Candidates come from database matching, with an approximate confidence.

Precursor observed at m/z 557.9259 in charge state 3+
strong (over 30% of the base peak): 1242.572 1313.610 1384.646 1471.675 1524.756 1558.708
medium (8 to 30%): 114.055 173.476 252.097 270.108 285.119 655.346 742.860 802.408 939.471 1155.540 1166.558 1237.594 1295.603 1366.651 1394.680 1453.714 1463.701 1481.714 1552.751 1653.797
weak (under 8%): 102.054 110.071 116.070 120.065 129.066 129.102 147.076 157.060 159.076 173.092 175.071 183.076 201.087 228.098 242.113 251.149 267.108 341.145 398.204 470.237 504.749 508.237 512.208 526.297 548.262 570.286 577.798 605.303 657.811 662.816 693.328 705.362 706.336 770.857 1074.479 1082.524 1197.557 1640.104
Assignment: (ac)-ASSAASSEHFEKLHE
Confidence in the match: almost certain, 99%
PTMs: acetylation on the N-terminus | Formula: C71H106N20O27 | Monoisotopic mass: 1670.7536 Da | Matched intensity: 60% | Cleavages seen: 12 of 14 | Protein match: Vesicle transport through interaction with t-SNAREs homolog 1B (VTI1B, Q9UEU0) | Location: 2-16 | Taxon: Homo sapiens | Neutral mass: 1670.756 Da | Order taken from the database: S7-E8, H14-E15
Interpreted peaks:
102.05	imm(E)
110.07	imm(H)
114.06	b1
147.08	int. SS-CO
157.06	int. SS-H2O
159.08	int. SA
173.09	a2
175.07	int. SS
183.08	b2-H2O
201.09	b2
251.15	int. LH
267.11	y2-H2O
270.11	b3-H2O
285.12	y2
341.15	b4-H2O
398.20	y3
470.24	y7++
526.30	y4
655.35	y5
770.86	y14-H2O++
802.41	y6
939.47	y7
1155.54	y9
1242.57	y10
1295.60	y11-H2O
1313.61	y11
1384.65	y12
1471.68	y13
1558.71	y14

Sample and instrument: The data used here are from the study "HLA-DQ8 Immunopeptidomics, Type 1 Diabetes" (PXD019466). organism=Homo sapiens. Conditions of this sample: material: B lymphoblastoid cells (EBV-transformed), HLA-DQ8 immunopurified peptides; extract: anti-HLA-DQ immunoaffinity, acid elution. Take into account that no protease digestion was applied to these peptides. Spectrometer: Orbitrap Fusion.